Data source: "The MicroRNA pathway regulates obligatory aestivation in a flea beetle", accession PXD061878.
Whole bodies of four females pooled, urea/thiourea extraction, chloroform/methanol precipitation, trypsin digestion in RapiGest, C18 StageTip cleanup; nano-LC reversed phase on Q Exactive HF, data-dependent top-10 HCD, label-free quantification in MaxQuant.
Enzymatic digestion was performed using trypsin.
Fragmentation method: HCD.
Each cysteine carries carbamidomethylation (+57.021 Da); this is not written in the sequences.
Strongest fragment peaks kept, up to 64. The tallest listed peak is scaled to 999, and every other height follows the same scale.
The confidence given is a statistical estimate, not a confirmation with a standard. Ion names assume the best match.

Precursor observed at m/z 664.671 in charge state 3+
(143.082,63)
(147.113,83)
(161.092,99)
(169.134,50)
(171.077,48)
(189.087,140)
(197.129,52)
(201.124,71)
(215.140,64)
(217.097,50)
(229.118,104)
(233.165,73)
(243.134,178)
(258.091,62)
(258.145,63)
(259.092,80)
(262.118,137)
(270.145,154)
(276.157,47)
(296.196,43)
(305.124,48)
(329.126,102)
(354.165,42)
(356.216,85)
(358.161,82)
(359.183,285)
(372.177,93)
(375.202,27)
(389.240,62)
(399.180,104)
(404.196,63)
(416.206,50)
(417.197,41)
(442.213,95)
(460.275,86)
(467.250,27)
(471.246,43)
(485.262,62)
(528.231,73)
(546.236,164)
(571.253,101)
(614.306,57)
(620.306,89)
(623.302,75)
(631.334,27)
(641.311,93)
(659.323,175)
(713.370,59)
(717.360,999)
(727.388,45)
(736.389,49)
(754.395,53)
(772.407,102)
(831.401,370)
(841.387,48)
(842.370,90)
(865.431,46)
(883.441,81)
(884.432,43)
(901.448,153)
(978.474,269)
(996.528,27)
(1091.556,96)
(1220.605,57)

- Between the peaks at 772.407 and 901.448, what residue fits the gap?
  Observed difference: 129.041. Matching residue: glutamate (E). Residue mass: 129.043.

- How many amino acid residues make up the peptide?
  Number of residues: 17.

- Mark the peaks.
  y1 +K 147.113; y2 +E 276.157; y3 +L 389.240; y4 +A 460.275; y5 +C 620.306; y6 +P 717.360; y6^2 359.183; y7 +N 831.401; y7^2 416.206; y8 +F 978.474; y9 +L 1091.556; y10 +E 1220.605; b2 +ST 189.087; b4 +VE 417.197; b5 +E 546.236; b6 +I 659.323; b7 +L 772.407; b8 +E 901.448; y2-H2O 258.145; b2-H2O 171.077; b3-H2O 270.145; b5-H2O 528.231; b6-H2O 641.311; b7-H2O 754.395; b8-H2O 883.441; b9-H2O 996.528; a2 161.092; internal TV 201.124; internal EI-CO 215.140; internal VE 229.118; internal EI 243.134; internal PC 258.091; internal EE 259.092; internal FN 262.118; internal PCA 329.126; internal EEI-H2O 354.165; internal EIL 356.216; internal VEE 358.161; internal EEI 372.177; internal LFN 375.202; internal PCAL 442.213; internal VEEI 471.246; internal EEIL 485.262; internal PCALE 571.253

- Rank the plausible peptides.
  STVEEILELFNPCALEK [0.99]

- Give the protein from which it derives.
  Uncharacterized protein (PSYICH_LOCUS2365, A0A9P0CK82), residues 138 to 154.

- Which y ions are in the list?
  y1, y2, y3, y4, y5, y6, y7, y8, y9 and y10.

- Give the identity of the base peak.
  The peak at m/z 717.360 is y6: the last 6 residues (PCALEK), charge 1+.

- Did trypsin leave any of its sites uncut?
  The peptide contains none.